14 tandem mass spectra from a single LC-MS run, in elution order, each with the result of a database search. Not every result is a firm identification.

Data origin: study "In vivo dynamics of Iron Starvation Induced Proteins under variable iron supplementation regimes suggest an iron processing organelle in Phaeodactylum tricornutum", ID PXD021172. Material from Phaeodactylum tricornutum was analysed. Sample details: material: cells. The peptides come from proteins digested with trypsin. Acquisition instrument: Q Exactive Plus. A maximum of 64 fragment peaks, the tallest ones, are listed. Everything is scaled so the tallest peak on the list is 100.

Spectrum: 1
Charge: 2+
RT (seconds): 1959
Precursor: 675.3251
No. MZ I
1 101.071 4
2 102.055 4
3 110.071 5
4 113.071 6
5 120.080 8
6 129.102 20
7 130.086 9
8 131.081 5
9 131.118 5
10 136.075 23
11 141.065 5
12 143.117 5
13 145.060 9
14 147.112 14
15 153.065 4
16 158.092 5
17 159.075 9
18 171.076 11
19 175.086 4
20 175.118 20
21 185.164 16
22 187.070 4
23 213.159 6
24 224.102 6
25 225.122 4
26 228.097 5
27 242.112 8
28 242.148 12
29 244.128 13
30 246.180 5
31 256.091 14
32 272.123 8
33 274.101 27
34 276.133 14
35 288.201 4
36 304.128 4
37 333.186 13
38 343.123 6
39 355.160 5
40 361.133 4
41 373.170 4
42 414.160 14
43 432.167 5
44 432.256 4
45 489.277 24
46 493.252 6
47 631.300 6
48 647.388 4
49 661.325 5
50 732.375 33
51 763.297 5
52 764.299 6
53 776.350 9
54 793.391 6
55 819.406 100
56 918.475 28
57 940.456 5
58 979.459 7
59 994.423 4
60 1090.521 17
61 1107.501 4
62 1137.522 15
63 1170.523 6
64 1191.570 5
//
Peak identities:
m/z 175.118: y1
m/z 333.186: y3
m/z 432.256: y4
m/z 489.277: y5
m/z 732.375: y7
m/z 819.406: y8
m/z 918.475: y9
m/z 1090.521: y10
m/z 1191.570: y11
m/z 159.075: b2
m/z 432.167: b4
m/z 158.092: y1-NH3
m/z 141.065: b2-H2O
m/z 242.112: b3-H2O
m/z 414.160: b4-H2O
m/z 131.081: a2
m/z 145.060: internal SG
m/z 244.128: internal VSG
m/z 256.091: internal TD(+57.02)-H2O
m/z 272.123: internal D(+57.02)V
m/z 274.101: internal TD(+57.02)
m/z 343.123: internal STD(+57.02)-H2O
m/z 355.160: internal TD(+57.02)V-H2O
m/z 361.133: internal STD(+57.02)
m/z 373.170: internal TD(+57.02)V
Peptide call: ASTD(+57.02)VSGWGVSAR
Conf.: highly likely
Other candidates: nothing close
Explained intensity: 57%
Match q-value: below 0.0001
Protein's organism: Phaeodactylum tricornutum

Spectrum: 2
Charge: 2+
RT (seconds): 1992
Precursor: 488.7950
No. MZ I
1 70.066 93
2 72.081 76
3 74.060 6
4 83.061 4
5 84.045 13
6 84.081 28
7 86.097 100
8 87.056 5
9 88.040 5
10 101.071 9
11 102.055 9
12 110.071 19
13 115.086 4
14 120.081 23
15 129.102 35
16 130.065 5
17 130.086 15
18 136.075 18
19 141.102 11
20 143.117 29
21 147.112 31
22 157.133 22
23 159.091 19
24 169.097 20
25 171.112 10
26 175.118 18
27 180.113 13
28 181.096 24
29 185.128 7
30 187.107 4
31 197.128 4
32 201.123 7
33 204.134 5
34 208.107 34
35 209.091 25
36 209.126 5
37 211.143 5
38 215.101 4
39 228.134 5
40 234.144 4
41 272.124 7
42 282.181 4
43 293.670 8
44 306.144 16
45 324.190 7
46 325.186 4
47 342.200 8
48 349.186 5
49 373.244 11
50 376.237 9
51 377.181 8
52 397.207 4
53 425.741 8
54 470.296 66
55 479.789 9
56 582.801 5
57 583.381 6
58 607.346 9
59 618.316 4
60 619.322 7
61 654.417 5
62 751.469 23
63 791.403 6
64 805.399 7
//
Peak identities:
m/z 147.112: y1
m/z 373.244: y3
m/z 470.296: y4
m/z 583.381: y5
m/z 654.417: y6
m/z 751.469: y7
m/z 376.237: y7^2+
m/z 129.102: y1-H2O
m/z 130.086: y1-NH3
m/z 208.107: b2-H2O
m/z 209.091: b2-NH3
m/z 306.144: b3-NH3
m/z 377.181: b4-NH3
m/z 101.071: a1
m/z 479.789: parent-H2O^2+
m/z 141.102: internal PA-CO
m/z 157.133: internal AL-CO
m/z 169.097: internal PA
m/z 185.128: internal AL
m/z 211.143: internal LP
m/z 282.181: internal PAL
m/z 324.190: internal LPP(+15.99)
m/z 70.066: P immonium
m/z 84.045: Q-NH3 immonium
m/z 84.081: K-NH3 immonium
m/z 86.097: L/I immonium
Peptide call: QPPALPP(+15.99)IK
Conf.: more likely than not
Other candidates: nothing close

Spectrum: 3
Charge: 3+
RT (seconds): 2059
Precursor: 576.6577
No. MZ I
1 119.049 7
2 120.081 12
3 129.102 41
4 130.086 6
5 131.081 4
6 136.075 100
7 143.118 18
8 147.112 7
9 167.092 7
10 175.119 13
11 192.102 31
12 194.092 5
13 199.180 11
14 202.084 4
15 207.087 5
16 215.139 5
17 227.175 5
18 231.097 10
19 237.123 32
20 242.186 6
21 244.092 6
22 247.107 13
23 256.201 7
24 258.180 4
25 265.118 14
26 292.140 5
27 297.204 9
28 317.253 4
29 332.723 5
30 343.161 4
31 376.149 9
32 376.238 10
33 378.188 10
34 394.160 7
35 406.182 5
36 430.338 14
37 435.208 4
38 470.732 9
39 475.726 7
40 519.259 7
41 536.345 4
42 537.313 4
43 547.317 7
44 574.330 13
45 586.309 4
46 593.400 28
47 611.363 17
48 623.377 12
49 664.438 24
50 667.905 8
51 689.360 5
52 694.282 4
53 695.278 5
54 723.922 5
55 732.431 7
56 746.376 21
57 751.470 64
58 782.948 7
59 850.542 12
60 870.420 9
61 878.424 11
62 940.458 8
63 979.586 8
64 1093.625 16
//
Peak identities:
m/z 147.112: y1
m/z 317.253: y2
m/z 430.338: y3
m/z 593.400: y4
m/z 297.204: y4^2+
m/z 664.438: y5
m/z 332.723: y5^2+
m/z 751.470: y6
m/z 376.238: y6^2+
m/z 850.542: y7
m/z 979.586: y8
m/z 1093.625: y9
m/z 547.317: y9^2+
m/z 611.363: y10^2+
m/z 667.905: y11^2+
m/z 732.431: y12^2+
m/z 782.948: y13^2+
m/z 265.118: b2
m/z 394.160: b3
m/z 878.424: b7
m/z 129.102: y1-H2O
m/z 130.086: y1-NH3
m/z 247.107: b2-H2O
m/z 376.149: b3-H2O
m/z 237.123: a2
m/z 231.097: internal TE
m/z 242.186: internal IK
m/z 244.092: internal NE
m/z 343.161: internal NEV
m/z 136.075: Y immonium
Peptide call: YTEIKNEVSAYLK(+42.05)K
Conf.: highly likely
Other candidates: nothing close
Explained intensity: 65%
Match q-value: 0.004
Protein's organism: Phaeodactylum tricornutum

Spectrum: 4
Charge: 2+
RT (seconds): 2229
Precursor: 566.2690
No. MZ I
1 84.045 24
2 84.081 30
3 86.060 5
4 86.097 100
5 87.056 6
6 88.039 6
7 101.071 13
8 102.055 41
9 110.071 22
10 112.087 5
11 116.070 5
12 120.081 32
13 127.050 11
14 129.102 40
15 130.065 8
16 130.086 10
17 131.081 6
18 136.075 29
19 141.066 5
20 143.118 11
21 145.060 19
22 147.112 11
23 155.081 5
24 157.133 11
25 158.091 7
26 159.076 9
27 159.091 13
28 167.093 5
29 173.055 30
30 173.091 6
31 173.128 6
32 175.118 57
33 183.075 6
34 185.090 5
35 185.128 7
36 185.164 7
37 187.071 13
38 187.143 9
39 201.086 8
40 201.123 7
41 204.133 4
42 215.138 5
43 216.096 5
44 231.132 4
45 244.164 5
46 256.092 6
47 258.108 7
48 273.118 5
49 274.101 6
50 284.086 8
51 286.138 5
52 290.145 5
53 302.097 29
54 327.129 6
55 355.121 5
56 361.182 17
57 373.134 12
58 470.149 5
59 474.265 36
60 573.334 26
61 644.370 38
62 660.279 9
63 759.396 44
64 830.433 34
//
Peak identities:
m/z 175.118: y1
m/z 290.145: y2
m/z 573.334: y5
m/z 644.370: y6
m/z 830.433: y8
m/z 302.097: b3
m/z 158.091: y1-NH3
m/z 273.118: y2-NH3
m/z 284.086: b3-H2O
m/z 470.149: b5-H2O
m/z 88.039: a1
m/z 274.101: a3
m/z 258.108: internal GT(+27.99)A
m/z 373.134: internal EGGT(+27.99)
m/z 84.045: E-H2O immonium
m/z 86.097: L/I immonium
m/z 102.055: E immonium
m/z 112.087: R-NH3 immonium
Peptide call: DEGGT(+27.99)AGILDR
Conf.: highly likely
Other candidates: nothing close
Explained intensity: 43%
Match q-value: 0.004
Protein's organism: Phaeodactylum tricornutum

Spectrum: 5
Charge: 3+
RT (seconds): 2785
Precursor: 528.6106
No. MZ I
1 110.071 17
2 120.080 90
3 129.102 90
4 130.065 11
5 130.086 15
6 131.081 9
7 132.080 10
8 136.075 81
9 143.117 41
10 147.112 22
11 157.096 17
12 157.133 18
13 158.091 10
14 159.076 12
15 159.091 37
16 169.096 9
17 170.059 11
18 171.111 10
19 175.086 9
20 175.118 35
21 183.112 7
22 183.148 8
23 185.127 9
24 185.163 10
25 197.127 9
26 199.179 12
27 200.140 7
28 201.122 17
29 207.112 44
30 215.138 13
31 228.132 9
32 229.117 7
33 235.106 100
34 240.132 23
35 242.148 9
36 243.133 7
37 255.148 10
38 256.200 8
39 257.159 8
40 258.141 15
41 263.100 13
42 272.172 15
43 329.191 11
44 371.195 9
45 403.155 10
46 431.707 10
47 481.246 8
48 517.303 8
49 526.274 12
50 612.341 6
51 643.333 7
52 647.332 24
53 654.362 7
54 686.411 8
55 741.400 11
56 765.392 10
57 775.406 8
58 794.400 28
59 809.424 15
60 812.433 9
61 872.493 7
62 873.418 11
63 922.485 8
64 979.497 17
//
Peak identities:
m/z 147.112: y1
m/z 612.341: y5
m/z 775.406: y6
m/z 922.485: y7
m/z 979.497: y8
m/z 235.106: b2
m/z 809.424: b8
m/z 129.102: y1-H2O
m/z 130.086: y1-NH3
m/z 481.246: y8-H2O^2+
m/z 207.112: a2
m/z 240.132: internal VSA-H2O
m/z 242.148: internal ALG
m/z 258.141: internal VSA
m/z 110.071: H immonium
m/z 120.080: F immonium
m/z 136.075: Y immonium
Peptide call: AYVSALGFYNTHLK
Conf.: about even
Other candidates: GVAGLEAITEHAM(+15.99)LR - less likely

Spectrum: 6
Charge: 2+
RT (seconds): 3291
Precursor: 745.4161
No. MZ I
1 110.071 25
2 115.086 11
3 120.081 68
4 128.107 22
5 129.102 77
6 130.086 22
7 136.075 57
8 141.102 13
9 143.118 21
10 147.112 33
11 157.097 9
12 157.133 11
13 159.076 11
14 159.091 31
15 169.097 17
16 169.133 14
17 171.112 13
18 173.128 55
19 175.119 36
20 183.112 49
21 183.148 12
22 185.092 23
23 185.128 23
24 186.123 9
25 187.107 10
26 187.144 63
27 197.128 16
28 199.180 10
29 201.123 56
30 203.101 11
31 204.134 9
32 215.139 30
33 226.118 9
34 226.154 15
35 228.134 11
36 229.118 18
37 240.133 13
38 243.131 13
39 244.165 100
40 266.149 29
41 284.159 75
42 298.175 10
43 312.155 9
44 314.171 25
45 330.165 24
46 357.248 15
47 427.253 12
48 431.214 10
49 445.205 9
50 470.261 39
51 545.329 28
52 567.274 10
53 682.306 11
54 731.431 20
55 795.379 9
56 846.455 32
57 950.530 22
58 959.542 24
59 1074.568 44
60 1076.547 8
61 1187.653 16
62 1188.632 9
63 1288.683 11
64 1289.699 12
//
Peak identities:
m/z 147.112: y1
m/z 244.165: y2
m/z 357.248: y3
m/z 545.329: y5
m/z 731.431: y7
m/z 846.455: y8
m/z 959.542: y9
m/z 1074.568: y10
m/z 1187.653: y11
m/z 1288.683: y12
m/z 201.123: b2
m/z 129.102: y1-H2O
m/z 130.086: y1-NH3
m/z 226.154: y2-H2O
m/z 183.112: b2-H2O
m/z 284.159: b3-H2O
m/z 173.128: a2
m/z 312.155: internal TLN(+0.98)-H2O
m/z 330.165: internal TLN(+0.98)
m/z 431.214: internal TTLN(+0.98)
Peptide call: VTTLN(+0.98)LDSVSTLPK with an M+1 precursor
Conf.: highly likely
Other candidates: nothing close
Explained intensity: 46%
Protein's organism: Phaeodactylum tricornutum

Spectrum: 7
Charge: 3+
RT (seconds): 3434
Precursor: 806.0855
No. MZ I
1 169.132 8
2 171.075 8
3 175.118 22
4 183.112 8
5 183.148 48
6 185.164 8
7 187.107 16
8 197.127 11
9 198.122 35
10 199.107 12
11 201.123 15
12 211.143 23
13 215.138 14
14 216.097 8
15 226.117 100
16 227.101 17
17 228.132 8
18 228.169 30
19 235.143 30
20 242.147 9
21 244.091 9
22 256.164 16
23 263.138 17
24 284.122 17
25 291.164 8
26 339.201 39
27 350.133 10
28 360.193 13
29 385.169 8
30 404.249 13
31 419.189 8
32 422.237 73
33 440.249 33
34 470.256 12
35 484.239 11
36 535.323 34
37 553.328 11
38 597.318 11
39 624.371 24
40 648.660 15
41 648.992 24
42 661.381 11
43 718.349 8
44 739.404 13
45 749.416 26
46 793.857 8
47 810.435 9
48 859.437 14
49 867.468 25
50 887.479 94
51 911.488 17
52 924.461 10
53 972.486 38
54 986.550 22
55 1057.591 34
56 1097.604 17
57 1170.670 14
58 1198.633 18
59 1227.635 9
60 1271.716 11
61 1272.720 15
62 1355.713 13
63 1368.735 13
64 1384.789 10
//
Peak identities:
m/z 739.404: y6
m/z 810.435: y7
m/z 911.488: y8
m/z 1097.604: y10
m/z 1198.633: y11
m/z 1368.735: y13
m/z 859.437: y16^2+
m/z 972.486: y18^2+
m/z 263.138: b2
m/z 360.193: b3
m/z 228.169: y2-H2O
m/z 235.143: a2
Peptide call: VYPLPEGYEGLTSVTAH(+57.02)DALVK
Conf.: less likely
Other candidates: VYPLPEGYEGLTSVTAHD(+57.02)ALVK - less likely
Same sequence; the site is what is uncertain.

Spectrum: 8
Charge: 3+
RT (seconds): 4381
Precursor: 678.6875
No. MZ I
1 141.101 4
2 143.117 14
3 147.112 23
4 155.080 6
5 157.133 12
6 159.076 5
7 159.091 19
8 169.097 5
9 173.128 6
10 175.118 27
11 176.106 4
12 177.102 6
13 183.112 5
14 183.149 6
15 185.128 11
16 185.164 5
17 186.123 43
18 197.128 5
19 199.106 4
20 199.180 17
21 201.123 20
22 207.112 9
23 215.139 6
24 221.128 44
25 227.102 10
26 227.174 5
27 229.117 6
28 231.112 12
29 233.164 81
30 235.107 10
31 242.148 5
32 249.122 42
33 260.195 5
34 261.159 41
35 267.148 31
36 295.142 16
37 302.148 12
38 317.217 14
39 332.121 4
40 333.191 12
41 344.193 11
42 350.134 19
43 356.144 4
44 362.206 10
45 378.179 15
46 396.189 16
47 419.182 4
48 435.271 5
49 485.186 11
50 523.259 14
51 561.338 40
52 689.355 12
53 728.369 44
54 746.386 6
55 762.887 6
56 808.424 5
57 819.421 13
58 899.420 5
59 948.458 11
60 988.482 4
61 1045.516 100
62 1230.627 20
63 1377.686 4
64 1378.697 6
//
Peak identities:
m/z 147.112: y1
m/z 260.195: y2
m/z 317.217: y3
m/z 561.338: y5
m/z 819.421: y7
m/z 948.458: y8
m/z 1045.516: y9
m/z 523.259: y9^2+
m/z 1230.627: y11
m/z 1377.686: y12
m/z 689.355: y12^2+
m/z 762.887: y13^2+
m/z 261.159: b2
m/z 362.206: b3
m/z 344.193: b3-H2O
m/z 233.164: a2
m/z 186.123: internal GK
m/z 199.106: internal PE-CO
m/z 221.128: internal FT-CO
m/z 227.102: internal PE
m/z 231.112: internal FT-H2O
m/z 249.122: internal FT
m/z 267.148: internal FF-CO
m/z 295.142: internal FF
m/z 302.148: internal PFG
m/z 333.191: internal FGK
m/z 356.144: internal PEE
m/z 378.179: internal FTF-H2O
m/z 396.189: internal FTF
m/z 485.186: internal PEEE
m/z 1378.697: y12 13C
Peptide call: LFTFFFGKPEEEPFGLK with an M+1 precursor
Conf.: almost certain
Other candidates: nothing close
Explained intensity: 69%
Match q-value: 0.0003
Protein's organism: Phaeodactylum tricornutum

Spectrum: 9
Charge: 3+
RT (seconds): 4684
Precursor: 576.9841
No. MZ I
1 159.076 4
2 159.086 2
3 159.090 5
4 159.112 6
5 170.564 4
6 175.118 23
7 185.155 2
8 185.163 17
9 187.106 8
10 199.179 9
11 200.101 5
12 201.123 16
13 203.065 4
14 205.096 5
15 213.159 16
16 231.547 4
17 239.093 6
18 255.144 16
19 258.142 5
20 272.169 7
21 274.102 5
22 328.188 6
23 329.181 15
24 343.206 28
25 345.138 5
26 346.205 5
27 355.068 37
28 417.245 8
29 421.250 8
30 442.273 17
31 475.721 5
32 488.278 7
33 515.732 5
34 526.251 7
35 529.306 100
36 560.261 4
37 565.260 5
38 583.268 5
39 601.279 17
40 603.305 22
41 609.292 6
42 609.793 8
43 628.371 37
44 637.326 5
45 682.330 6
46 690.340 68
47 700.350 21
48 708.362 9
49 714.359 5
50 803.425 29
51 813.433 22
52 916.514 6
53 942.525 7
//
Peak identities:
m/z 346.205: y3
m/z 417.245: y4
m/z 488.278: y5
m/z 603.305: y6
m/z 690.340: y7
m/z 803.425: y8
m/z 916.514: y9
m/z 274.102: b2
m/z 601.279: b5
m/z 700.350: b6
m/z 813.433: b7
m/z 201.123: y2-NH3
m/z 329.181: y3-NH3
m/z 583.268: b5-H2O
m/z 159.076: a1
m/z 328.188: internal DLV
m/z 345.138: internal SDAA
Peptide call: (+57.02)-ESDLVVLLISDAAQAK
Conf.: more likely than not
Other candidates: E(+57.02)SDLVVLLISDAAQAK - less likely
Same sequence; the site is what is uncertain.

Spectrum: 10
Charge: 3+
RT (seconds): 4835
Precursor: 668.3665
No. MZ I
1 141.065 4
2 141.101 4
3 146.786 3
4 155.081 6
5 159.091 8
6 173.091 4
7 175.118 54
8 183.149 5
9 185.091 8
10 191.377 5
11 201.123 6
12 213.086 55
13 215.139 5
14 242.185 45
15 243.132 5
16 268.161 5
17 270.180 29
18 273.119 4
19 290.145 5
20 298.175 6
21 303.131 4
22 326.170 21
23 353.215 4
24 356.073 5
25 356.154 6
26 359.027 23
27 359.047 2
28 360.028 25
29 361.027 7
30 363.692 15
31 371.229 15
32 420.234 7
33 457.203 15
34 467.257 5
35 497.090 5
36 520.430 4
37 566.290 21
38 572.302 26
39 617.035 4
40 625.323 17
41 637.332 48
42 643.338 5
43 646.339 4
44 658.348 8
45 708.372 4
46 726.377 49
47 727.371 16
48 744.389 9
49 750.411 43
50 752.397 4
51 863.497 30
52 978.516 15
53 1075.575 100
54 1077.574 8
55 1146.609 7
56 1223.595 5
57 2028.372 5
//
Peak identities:
m/z 175.118: y1
m/z 290.145: y2
m/z 566.290: y4
m/z 637.332: y5
m/z 750.411: y6
m/z 863.497: y7
m/z 978.516: y8
m/z 1075.575: y9
m/z 1146.609: y10
m/z 270.180: b2
m/z 371.229: b3
m/z 572.302: b5
m/z 643.338: b6
m/z 744.389: b7
m/z 273.119: y2-NH3
m/z 353.215: b3-H2O
m/z 467.257: b4-H2O
m/z 625.323: b6-H2O
m/z 726.377: b7-H2O
m/z 242.185: a2
m/z 155.081: internal AT-H2O
m/z 173.091: internal AT
m/z 185.091: internal PD-CO
m/z 213.086: internal PD
m/z 215.139: internal IT
m/z 303.131: internal TNS
m/z 326.170: internal PDI
Peptide call: (+57.02)-VITNSATLAPDILAYLDR
Conf.: more likely than not
Other candidates: nothing close

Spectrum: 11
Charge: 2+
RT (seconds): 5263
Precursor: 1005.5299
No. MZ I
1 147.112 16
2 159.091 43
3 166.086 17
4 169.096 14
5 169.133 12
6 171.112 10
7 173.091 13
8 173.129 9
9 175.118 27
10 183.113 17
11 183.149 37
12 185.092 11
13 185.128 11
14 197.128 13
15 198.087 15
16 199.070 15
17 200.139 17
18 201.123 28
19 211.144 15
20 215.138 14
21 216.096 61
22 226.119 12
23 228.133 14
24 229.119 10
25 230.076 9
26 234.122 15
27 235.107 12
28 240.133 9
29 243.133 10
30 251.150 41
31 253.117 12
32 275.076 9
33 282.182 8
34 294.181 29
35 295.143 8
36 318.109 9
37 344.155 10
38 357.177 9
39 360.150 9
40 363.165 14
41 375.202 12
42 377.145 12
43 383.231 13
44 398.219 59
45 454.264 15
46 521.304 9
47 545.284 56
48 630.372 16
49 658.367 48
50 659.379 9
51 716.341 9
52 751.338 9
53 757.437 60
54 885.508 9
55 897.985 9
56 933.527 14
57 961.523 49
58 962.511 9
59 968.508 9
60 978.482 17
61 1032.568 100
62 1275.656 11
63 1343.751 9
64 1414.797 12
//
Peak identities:
m/z 166.086: y1
m/z 253.117: y2
m/z 978.482: y10
m/z 251.150: b2
m/z 398.219: b3
m/z 545.284: b4
m/z 658.367: b5
m/z 757.437: b6
m/z 961.523: b8
m/z 1032.568: b9
m/z 1343.751: b12
m/z 1414.797: b13
m/z 235.107: y2-H2O
m/z 363.165: y3-H2O
m/z 751.338: y8-NH3
m/z 630.372: a5
m/z 933.527: a8
m/z 169.096: internal AP
m/z 173.091: internal TA
m/z 183.149: internal PL-CO
m/z 197.128: internal LT-H2O
m/z 198.087: internal SQ-H2O
m/z 211.144: internal PL
m/z 215.138: internal LT
m/z 216.096: internal SQ
m/z 282.182: internal APL
m/z 295.143: internal FF
m/z 344.155: internal AGSQ
m/z 360.150: internal GSQS
m/z 375.202: internal VGFA
m/z 383.231: internal APLT
m/z 454.264: internal PLTAA
Peptide call: LHFFLVGFAPLTAAGSQSF
Conf.: almost certain
Other candidates: nothing close
Explained intensity: 65%
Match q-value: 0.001

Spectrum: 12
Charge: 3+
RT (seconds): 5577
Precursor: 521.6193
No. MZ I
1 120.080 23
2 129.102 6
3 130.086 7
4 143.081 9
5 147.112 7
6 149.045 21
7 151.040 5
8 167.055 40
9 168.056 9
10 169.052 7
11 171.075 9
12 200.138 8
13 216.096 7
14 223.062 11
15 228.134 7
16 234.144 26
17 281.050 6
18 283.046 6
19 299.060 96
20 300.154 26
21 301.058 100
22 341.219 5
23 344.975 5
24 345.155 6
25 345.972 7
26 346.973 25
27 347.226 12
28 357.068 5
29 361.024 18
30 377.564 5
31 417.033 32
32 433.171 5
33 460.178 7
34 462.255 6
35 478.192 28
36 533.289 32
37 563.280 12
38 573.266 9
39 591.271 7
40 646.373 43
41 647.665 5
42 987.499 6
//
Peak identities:
m/z 147.112: y1
m/z 234.144: y2
m/z 347.226: y3
m/z 462.255: y4
m/z 533.289: y5
m/z 646.373: y6
m/z 216.096: b2
m/z 478.192: b4
m/z 591.271: b5
m/z 129.102: y1-H2O
m/z 130.086: y1-NH3
m/z 345.155: b3-H2O
m/z 460.178: b4-H2O
m/z 573.266: b5-H2O
m/z 563.280: a5
m/z 300.154: internal LAD
m/z 341.219: internal NIL
m/z 120.080: F immonium
Peptide call: (+57.02)-GTFDLVNILADLSK
Conf.: more likely than not
Other candidates: nothing close

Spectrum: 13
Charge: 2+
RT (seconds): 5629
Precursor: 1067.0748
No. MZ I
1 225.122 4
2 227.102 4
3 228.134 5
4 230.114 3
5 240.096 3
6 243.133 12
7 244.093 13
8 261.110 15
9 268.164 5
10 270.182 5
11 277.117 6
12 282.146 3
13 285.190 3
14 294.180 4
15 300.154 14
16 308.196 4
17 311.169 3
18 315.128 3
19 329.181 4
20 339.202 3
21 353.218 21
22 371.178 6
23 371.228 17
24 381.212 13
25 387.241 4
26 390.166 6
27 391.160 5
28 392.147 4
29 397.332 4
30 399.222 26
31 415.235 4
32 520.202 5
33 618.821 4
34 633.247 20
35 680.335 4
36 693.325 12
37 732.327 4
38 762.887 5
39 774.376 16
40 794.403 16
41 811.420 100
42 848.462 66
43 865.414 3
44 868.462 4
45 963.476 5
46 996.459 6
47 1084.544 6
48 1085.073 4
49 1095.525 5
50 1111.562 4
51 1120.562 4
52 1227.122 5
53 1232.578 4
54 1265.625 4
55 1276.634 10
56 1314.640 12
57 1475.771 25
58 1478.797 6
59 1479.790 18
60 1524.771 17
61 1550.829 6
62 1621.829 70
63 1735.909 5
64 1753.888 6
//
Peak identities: none made
Peptide call: unidentified

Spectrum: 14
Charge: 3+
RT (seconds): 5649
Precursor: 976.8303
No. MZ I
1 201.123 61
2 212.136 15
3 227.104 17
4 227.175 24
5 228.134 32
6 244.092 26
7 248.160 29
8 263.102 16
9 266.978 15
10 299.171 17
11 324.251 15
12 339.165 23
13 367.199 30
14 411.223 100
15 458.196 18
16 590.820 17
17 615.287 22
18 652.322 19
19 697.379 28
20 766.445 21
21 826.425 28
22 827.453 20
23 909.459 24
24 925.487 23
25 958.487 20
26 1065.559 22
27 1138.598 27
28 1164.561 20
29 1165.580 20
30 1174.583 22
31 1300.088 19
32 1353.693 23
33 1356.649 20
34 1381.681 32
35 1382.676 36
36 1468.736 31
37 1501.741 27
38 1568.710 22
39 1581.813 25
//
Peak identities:
m/z 248.160: y2
m/z 411.223: y3
m/z 766.445: y6
m/z 1138.598: y10
m/z 1381.681: y12
m/z 1468.736: y13
m/z 1581.813: y14
m/z 697.379: b7
m/z 826.425: b8
m/z 925.487: b9
m/z 367.199: b4-NH3
m/z 1382.676: y12 13C
Peptide call: QALAIAEEVSSTFLSGE(+57.02)SDAVELLYTK
Conf.: less likely
Other candidates: nothing close